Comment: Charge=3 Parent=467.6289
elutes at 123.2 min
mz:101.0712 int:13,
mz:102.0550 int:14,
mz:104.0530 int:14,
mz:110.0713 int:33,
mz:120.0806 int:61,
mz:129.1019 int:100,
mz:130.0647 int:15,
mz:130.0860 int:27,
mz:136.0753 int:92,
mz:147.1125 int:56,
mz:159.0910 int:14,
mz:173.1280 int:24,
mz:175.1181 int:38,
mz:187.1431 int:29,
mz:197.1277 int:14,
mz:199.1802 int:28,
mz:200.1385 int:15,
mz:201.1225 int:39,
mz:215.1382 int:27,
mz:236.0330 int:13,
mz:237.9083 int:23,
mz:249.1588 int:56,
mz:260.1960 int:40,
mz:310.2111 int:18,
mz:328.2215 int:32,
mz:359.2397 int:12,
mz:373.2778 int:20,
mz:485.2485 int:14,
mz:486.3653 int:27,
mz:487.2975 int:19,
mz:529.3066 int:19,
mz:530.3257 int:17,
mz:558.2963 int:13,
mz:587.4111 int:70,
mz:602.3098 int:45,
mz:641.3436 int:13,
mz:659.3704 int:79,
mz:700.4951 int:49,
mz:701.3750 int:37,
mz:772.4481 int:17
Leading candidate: AKLSSDVLTLLIK, high, 99%
Modifications: none; Mass error: -0.1 ppm; Cleavages seen: 8 of 12; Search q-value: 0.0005; Taxon: Homo sapiens; Neutral mass: 1399.865 Da; Stretches of unproven order: A1-K2, L3-D6
Fragment ions: {"y1-H2O": 129.1019, "y1-NH3": 130.0860, "y1": 147.1125, "y3(2+)": 187.1431, "b2": 200.1385, "y2": 260.1960, "LTL-H2O internal": 310.2111, "LTL internal": 328.2215, "y3": 373.2778, "y4": 486.3653, "y5": 587.4111, "b6": 602.3098, "y6": 700.4951, "b7": 701.3750}

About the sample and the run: Organisms in this study: Homo sapiens and Mus musculus. Protease for the digest: trypsin. Measured on Q Exactive.